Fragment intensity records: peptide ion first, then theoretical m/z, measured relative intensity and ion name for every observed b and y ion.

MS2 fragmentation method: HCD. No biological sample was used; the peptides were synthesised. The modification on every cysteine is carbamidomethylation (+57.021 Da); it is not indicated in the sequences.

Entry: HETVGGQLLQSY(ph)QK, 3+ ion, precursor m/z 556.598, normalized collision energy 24
  {147.11, 6} y1
  {291.14, 2} b6^2+
  {355.17, 22} b7^2+
  {367.15, 12} y5^2+
  {411.71, 44} b8^2+
  {423.69, 26} y6^2+
  {467.22, 10} b4
  {468.25, 19} b9^2+
  {480.23, 10} y7^2+
  {518.20, 13} y3
  {524.25, 7} b5
  {532.28, 2} b10^2+
  {581.27, 8} b6
  {605.23, 54} y4
  {709.33, 100} b7
  {733.29, 46} y5
  {822.41, 95} b8
  {846.38, 50} y6
  {935.49, 14} b9
  {959.46, 10} y7

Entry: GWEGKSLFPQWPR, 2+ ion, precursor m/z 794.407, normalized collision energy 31
  {175.12, 7} y1
  {244.11, 63} b2
  {272.17, 25} y2
  {373.15, 13} b3
  {430.17, 9} b4
  {458.25, 9} y3
  {558.27, 7} b5
  {579.82, 8} y9^2+
  {586.31, 4} y4
  {608.34, 23} y10^2+
  {645.30, 13} b6
  {672.86, 20} y11^2+
  {683.36, 96} y5
  {758.38, 13} b7
  {765.90, 3} y12^2+
  {830.43, 53} y6
  {905.45, 19} b8
  {943.51, 31} y7
  {1030.55, 100} y8
  {1130.56, 4} b10
  {1158.64, 9} y9
  {1215.66, 25} y10
  {1316.64, 4} b11
  {1344.71, 9} y11

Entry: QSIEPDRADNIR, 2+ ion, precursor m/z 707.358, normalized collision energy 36
  {175.12, 100} y1
  {216.10, 26} b2
  {329.18, 13} b3
  {372.71, 61} y6^2+
  {402.25, 87} y3
  {458.22, 9} b4
  {478.75, 70} y8^2+
  {588.31, 13} y5
  {599.81, 9} y10^2+
  {643.33, 22} y11^2+
  {744.41, 13} y6
  {897.44, 13} b8
  {1012.47, 57} b9
  {1126.51, 9} b10
  {1239.60, 13} b11

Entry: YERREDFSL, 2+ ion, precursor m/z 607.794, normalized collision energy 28
  {132.10, 3} y1
  {219.13, 7} y2
  {367.68, 7} b5^2+
  {425.20, 100} b6^2+
  {449.21, 1} b3
  {461.74, 53} y7^2+
  {498.73, 6} b7^2+
  {526.26, 1} y8^2+
  {542.25, 11} b8^2+
  {605.32, 2} b4
  {766.37, 2} y6
  {849.38, 1} b6

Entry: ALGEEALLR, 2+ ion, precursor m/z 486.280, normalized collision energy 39
  {175.12, 23} y1
  {185.13, 19} b2
  {242.15, 5} b3
  {288.20, 7} y2
  {401.29, 7} y3
  {472.32, 24} y4
  {500.24, 5} b5
  {601.37, 29} y5
  {730.41, 9} y6
  {787.43, 100} y7
  {900.51, 3} y8

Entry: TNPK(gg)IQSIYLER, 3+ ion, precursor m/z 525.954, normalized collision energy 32
  {175.12, 14} y1
  {216.10, 43} b2
  {278.15, 2} b4^2+
  {290.66, 4} y4^2+
  {304.16, 10} y2
  {334.69, 2} b5^2+
  {417.25, 26} y3
  {555.29, 4} b4
  {580.31, 100} y4
  {632.36, 6} y9^2+
  {668.37, 15} b5
  {680.88, 97} y10^2+
  {693.39, 19} y5
  {780.43, 54} y6
  {883.46, 3} b7
  {908.48, 28} y7
  {1021.57, 29} y8
  {1263.71, 3} y9

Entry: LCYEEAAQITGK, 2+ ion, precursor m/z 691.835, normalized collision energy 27
  {147.11, 2} y1
  {204.13, 11} y2
  {274.12, 74} b2
  {305.18, 22} y3
  {418.27, 12} y4
  {437.19, 9} b3
  {546.32, 9} y5
  {555.28, 2} y10^2+
  {566.23, 5} b4
  {617.36, 19} y6
  {635.29, 20} y11^2+
  {688.40, 26} y7
  {695.27, 3} b5
  {766.31, 2} b6
  {817.44, 32} y8
  {837.34, 2} b7
  {946.48, 41} y9
  {965.40, 4} b8
  {1078.49, 2} b9
  {1109.55, 100} y10
  {1179.54, 1} b10
  {1269.58, 6} y11

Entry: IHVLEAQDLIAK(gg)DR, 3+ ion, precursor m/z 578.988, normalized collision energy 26
  {175.12, 3} y1
  {251.15, 11} b2
  {290.15, 7} y2
  {302.16, 7} y4^2+
  {332.19, 3} b6^2+
  {350.22, 7} b3
  {358.71, 13} y5^2+
  {396.22, 6} b7^2+
  {415.25, 4} y6^2+
  {453.74, 26} b8^2+
  {463.30, 5} b4
  {472.76, 2} y7^2+
  {510.28, 12} b9^2+
  {532.28, 23} y3
  {566.82, 4} b10^2+
  {572.31, 2} y9^2+
  {592.35, 13} b5
  {603.32, 100} y4
  {636.83, 2} y10^2+
  {663.38, 12} b6
  {693.37, 3} y11^2+
  {716.40, 59} y5
  {742.91, 8} y12^2+
  {791.44, 6} b7
  {811.44, 1} y13^2+
  {829.49, 8} y6
  {906.47, 52} b8
  {944.52, 13} y7
  {1019.55, 28} b9
  {1072.57, 1} y8
  {1132.64, 2} b10